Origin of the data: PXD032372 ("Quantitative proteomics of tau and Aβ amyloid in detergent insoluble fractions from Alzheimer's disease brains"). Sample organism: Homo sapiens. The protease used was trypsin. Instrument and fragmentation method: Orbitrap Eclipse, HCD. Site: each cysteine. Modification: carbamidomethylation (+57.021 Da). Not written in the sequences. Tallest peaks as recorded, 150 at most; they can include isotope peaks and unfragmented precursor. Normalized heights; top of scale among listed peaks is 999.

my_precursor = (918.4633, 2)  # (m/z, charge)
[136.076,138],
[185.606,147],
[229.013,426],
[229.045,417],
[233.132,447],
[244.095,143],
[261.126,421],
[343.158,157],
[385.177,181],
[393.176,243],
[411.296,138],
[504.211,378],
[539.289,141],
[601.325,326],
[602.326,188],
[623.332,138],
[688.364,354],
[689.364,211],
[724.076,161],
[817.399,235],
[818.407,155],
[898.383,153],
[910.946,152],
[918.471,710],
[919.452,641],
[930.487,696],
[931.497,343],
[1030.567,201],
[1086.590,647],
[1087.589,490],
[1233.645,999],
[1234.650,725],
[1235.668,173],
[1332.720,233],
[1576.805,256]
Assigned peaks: 601.325 y5, 688.364 y6 +S, 817.399 y7 +E, 930.487 y8 +L, 1086.590 y10 +GV, 1233.645 y11 +F, 1332.720 y12 +V, 261.126 b2 +M[Oxidation]I, 504.211 b4 +DQ, 233.132 a2, 343.158 internal-DQV, 602.326 y5 isotope, 689.364 y6 isotope, 818.407 y7 isotope, 931.497 y8 isotope, 1087.589 y10 isotope, 1234.650 y11 isotope
Rank 1: M[Oxidation]IDQVFGVLESPELSR
Confidence: 0.99
Modified residues: oxidation on M1; Theoretical neutral mass: 1834.9135 Da; Error: -0.8 ppm; Bonds covered: 8 of 15; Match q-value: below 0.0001